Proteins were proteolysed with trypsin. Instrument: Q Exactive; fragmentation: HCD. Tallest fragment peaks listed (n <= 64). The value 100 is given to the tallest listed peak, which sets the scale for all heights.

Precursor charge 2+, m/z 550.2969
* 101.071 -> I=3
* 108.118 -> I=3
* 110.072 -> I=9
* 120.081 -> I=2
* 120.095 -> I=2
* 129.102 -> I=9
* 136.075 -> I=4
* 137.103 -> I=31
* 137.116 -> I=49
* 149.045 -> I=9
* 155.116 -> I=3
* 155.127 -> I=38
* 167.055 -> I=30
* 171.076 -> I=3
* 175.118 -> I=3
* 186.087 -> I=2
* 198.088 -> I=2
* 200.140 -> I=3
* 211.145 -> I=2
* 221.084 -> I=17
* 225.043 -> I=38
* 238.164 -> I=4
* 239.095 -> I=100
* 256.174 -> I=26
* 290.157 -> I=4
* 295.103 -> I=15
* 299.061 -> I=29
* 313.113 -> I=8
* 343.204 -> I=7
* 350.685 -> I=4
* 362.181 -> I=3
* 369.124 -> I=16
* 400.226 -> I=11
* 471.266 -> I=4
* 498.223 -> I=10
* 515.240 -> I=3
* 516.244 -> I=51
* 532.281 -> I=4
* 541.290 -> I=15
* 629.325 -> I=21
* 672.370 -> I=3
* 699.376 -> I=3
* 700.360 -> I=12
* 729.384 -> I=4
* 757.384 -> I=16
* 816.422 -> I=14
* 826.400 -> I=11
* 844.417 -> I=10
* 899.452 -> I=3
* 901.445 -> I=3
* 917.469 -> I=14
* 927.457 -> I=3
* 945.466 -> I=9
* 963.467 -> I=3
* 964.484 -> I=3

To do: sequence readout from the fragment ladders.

The precursor, m/z 550.2969 with charge state 2+, has neutral mass 1098.579 Da.

y series, C-terminal end first, starting from the mass of water plus a proton (19.018):
y1 155.127: +136.109 = K(+8.01)
y2 256.174: +101.047 = T
y3 343.204: +87.030 = S
y4 400.226: +57.022 = G
y5 471.266: +71.040 = A
y7 699.376: +228.110 = possibly D + L/I, or E + V, or M + P (order not shown)
Remaining mass between the last y ion and MH+: 400.21 = an unread stretch

b-ion ladder, read starting at the N-terminus, from a single proton (1.007):
b(n) 516.244: +515.237 = an unread stretch
b(n) 629.325: +113.081 = L/I
b(n) 700.360: +71.035 = A
b(n) 757.384: +57.024 = G
b(n) 844.417: +87.033 = S
b(n) 945.466: +101.049 = T
From the last b ion to the whole peptide (MH+, less water): 136.11 = K(+8.01)

From b 516.244, y 699.376 and the neutral mass: 115.03 = D

Putting the steps together: [gap 400.21]DLAGSTK[Label:13C(6)15N(2)]. This is not a full sequence. Mass does not tell L from I, so L stands for either.

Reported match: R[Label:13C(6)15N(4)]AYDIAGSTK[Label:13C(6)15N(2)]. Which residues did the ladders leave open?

400.21 = R[Label:13C(6)15N(4)]AY (calculated 400.210)
Calculated mass 1098.579 Da; observed 1098.579 Da.

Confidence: 99%
Fragment annotation:
ion	m/z
immonium Y	136.08
y1-H2O	137.12
y1	155.13
y2-H2O	238.16
y2	256.17
y3	343.20
b6²⁺	350.69
y4	400.23
y5	471.27
b4	516.24
precursor-H2O²⁺	541.29
b5	629.33
a6	672.37
y7	699.38
b6	700.36
b7	757.38
a8	816.42
b8-H2O	826.40
b8	844.42
a9	917.47
b9-H2O	927.46
b9	945.47